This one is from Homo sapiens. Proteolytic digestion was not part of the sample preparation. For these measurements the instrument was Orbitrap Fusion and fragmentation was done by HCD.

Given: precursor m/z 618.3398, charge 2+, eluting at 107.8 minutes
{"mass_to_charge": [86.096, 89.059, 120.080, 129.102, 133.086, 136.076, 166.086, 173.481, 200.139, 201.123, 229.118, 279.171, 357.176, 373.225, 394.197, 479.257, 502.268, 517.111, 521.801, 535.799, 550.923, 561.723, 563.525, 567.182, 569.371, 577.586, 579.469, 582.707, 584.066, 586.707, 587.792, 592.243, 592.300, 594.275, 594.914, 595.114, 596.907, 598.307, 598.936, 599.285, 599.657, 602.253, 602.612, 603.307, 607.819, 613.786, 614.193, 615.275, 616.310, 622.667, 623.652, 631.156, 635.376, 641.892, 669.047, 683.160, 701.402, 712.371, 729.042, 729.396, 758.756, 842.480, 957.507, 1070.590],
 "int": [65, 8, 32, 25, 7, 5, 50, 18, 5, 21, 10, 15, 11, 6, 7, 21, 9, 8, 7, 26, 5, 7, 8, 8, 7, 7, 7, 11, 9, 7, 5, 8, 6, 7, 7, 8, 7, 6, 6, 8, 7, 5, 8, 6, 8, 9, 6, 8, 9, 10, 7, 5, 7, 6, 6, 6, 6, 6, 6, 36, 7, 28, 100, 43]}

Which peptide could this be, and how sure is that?
KMLENIIDLF - very high

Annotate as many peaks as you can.
mz,ion
86.096,imm. L/I
120.080,imm. F
166.086,y1
201.123,internal-ID-CO
229.118,internal-ID
279.171,y2
357.176,internal-LEN
373.225,b3
394.197,y3
479.257,b8²⁺
502.268,b4
535.799,b9²⁺
599.285,b5-NH3
616.310,b5
701.402,a6
712.371,b6-NH3
729.396,b6
842.480,b7
957.507,b8
1070.590,b9

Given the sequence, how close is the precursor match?
theoretical_mz=618.3388; error=+1.5 ppm.